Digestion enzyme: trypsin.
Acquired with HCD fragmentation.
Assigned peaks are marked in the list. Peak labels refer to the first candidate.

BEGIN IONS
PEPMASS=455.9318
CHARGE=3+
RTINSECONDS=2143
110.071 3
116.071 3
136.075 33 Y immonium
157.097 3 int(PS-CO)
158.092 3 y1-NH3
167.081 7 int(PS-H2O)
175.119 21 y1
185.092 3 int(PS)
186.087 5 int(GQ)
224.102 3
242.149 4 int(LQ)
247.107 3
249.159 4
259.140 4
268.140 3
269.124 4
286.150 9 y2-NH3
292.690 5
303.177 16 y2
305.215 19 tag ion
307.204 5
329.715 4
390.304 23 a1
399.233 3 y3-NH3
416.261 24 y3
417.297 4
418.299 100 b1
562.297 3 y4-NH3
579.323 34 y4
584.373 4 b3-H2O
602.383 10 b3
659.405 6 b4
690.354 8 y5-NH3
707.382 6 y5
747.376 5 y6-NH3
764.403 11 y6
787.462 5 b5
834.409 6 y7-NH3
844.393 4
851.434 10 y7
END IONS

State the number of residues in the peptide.
The peptide has 9 residues.

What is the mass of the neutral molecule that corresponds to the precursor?
The neutral mass is 1364.774 Da, from (m/z − 1.00728) × 3.

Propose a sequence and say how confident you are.
[+304.2071]-LPSGQYLQR (0.99)

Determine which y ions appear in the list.
y1, y2, y3, y4, y5, y6 and y7.

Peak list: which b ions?
b1, b3, b4 and b5.

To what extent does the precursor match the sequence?
The theoretical m/z is 455.9318, which gives an error of -0.1 ppm.